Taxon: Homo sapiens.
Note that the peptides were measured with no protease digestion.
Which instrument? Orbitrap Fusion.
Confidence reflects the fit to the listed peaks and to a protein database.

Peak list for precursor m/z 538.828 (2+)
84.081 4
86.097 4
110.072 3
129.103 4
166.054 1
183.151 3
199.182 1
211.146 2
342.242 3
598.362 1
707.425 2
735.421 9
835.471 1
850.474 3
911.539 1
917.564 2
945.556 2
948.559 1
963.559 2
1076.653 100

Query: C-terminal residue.
Leucine or isoleucine [L/I].

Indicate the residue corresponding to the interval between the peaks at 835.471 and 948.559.
The gap amounts to 113.088; the matching residue is leucine or isoleucine (L/I) at residue mass 113.084.

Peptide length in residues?
Residue count: 9.

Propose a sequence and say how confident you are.
KLQEVHPLL - very strong

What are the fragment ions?
84.08: imm K-NH3
86.10: imm L/I
110.07: imm H
342.24: y3
598.36: b5
707.43: a6
735.42: b6
835.47: y7
917.56: a8
945.56: b8
948.56: y8
1076.65: prec